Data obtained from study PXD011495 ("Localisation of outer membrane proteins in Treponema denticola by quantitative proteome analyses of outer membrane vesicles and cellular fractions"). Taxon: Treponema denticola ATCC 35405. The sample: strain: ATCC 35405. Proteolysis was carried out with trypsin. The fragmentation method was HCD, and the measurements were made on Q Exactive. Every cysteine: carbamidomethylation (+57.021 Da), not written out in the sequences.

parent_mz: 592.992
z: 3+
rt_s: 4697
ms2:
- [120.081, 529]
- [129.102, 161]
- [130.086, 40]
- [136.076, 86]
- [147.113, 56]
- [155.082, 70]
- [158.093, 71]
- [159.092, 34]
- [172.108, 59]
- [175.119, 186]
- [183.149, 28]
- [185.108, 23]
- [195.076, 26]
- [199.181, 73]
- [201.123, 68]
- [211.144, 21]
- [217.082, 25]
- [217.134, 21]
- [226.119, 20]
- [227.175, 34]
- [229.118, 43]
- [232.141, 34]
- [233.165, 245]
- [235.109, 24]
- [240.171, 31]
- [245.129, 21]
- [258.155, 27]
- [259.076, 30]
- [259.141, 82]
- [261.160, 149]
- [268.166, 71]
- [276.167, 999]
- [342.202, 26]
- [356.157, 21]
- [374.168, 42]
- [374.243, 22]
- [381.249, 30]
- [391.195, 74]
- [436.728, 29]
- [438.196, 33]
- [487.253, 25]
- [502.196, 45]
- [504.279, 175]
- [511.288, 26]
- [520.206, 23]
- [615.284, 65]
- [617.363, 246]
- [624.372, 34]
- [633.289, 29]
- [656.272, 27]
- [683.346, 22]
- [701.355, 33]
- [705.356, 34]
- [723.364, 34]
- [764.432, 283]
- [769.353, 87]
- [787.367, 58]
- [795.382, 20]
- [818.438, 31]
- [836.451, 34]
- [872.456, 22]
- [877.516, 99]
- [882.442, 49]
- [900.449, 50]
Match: EM(+15.99)KDLPGILFIIDTR
Certainty: 99%
PTMs: oxidation on M2
Formula: C80H133N19O24S
Bonds covered: 10 of 14
Protein match: Small ribosomal subunit protein uS2 (rpsB, Q73K75)
Observed mass: 1775.954 Da
Fragment matches: imm F (120.081), internal-PG (155.082), y1-NH3 (158.093), y1 (175.119), internal-LP-CO (183.149), internal-IL-CO (199.181), internal-DL-CO (201.123), internal-LP (211.144), internal-DT (217.082), internal-IL (227.175), internal-DL (229.118), internal-LF-CO (233.165), y2-H2O (258.155), b2-H2O (259.076), y2-NH3 (259.141), internal-LF (261.160), internal-LPG (268.166), y2 (276.167), internal-IID (342.202), y3-NH3 (374.168), internal-ILF (374.243), internal-LPGI (381.249), y3 (391.195), y4-NH3 (487.253), b4-H2O (502.196), y4 (504.279), b4 (520.206), b5-H2O (615.284), y5 (617.363), b5 (633.289), b7-CH4SO (723.364), y6 (764.432), b7-H2O (769.353), b7 (787.367), b8-CH4SO (836.451), a8 (872.456), y7 (877.516), b8-H2O (882.442), b8 (900.449)